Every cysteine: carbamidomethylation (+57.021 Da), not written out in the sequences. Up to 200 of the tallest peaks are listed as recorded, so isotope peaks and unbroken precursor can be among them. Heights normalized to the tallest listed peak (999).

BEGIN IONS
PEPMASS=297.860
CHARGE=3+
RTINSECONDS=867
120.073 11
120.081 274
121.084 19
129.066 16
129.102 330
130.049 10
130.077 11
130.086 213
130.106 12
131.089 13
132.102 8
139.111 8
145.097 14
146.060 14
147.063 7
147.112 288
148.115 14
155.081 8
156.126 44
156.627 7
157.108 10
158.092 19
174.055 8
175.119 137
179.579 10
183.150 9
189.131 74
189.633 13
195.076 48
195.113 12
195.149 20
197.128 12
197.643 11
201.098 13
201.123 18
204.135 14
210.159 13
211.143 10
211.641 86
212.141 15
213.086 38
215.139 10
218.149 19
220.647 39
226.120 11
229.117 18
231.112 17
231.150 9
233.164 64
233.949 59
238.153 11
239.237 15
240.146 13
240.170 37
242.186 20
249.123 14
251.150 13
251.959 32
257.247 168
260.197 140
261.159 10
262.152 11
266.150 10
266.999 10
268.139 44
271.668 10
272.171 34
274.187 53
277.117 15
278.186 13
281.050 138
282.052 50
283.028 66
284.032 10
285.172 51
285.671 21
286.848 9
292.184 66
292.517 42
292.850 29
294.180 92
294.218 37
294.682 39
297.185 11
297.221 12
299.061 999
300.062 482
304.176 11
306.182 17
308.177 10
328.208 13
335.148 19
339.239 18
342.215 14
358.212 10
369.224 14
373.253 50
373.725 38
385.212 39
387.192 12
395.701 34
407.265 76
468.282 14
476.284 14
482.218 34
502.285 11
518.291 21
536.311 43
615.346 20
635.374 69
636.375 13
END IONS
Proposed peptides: {"KKVEFLK": 0.99}
Chemical formula: C43H74N10O10
Theoretical neutral mass: 890.5589 Da
Matched intensity: 35%
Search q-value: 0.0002
Protein: FACT complex subunit SPT16 (SUPT16H, Q9Y5B9)
Protein positions: 80-86
Organism: Homo sapiens
Order taken from the database: none
Interpreted peaks:
147.112  y1
260.197  y2
407.265  y3
204.135  y3²⁺
536.311  y4
635.374  y5
129.102  b2²⁺
130.086  y1-NH3
242.186  y2-H2O
518.291  y4-H2O
373.725  y6-NH3²⁺
240.170  b2-NH3
339.239  b3-NH3
468.282  b4-NH3
615.346  b5-NH3
308.177  b5-NH3²⁺
292.184  prec-NH3³⁺
201.123  int. VE-CO
229.117  int. VE
233.164  int. FL-CO
249.123  int. EF-CO
261.159  int. FL
277.117  int. EF
120.081  Imm-F
121.084  Imm-F 13C
131.089  y1-NH3 13C
148.115  y1 13C
292.517  prec-NH3³⁺ 13C
292.850  prec-NH3³⁺ 13C2
636.375  y5 13C

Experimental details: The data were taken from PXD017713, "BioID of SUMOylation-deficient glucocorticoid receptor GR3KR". Sample from Homo sapiens. Recorded for this sample: strain: Flp-In 293 T-REx; material: cells; genotype: BirA*-GR3KR SUMOylation-deficient glucocorticoid receptor (K277,293,703R), tetracycline-inducible; treatment: vehicle (ethanol); time: 6 h; extract: Strep-Tactin biotin pull-down. Digestion: trypsin. MS instrument: LTQ Orbitrap Elite | fragmentation: HCD.